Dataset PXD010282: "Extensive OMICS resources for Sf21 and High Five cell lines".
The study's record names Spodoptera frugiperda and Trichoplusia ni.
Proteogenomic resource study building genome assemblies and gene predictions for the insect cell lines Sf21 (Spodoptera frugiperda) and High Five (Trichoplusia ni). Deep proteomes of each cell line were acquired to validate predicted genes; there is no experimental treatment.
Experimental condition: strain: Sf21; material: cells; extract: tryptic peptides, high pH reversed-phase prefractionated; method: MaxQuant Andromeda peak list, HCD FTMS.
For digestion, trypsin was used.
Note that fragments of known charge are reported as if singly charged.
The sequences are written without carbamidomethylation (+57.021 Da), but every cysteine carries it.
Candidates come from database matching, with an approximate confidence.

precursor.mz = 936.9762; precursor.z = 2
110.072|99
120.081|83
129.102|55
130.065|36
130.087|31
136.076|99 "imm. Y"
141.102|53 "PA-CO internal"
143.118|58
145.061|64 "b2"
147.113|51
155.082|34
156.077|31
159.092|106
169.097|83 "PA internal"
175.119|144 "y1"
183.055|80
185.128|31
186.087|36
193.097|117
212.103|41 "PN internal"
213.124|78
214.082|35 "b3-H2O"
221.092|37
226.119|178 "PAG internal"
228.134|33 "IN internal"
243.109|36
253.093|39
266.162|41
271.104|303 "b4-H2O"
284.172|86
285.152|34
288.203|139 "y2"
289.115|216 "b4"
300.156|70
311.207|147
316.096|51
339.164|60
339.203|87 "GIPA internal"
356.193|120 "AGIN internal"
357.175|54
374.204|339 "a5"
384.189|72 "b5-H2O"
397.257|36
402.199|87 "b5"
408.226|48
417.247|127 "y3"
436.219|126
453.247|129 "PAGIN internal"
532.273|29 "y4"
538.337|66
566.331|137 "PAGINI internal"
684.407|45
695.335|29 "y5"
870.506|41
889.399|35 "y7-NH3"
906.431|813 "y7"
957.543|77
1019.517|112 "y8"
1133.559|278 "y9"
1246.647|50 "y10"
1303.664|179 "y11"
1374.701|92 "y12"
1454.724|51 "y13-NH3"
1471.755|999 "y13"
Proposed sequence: SGSGIPAGINIPNYDEIR - very strong, 99%
Modified residues: none
Chemical formula: C81H129N23O28
Backbone bonds with an ion: 14 of 17
Observed mass: 1871.938 Da
Termini: one end was not made by the enzyme
Residues the ladder does not order: S1-G2, S3-G4, P12-N13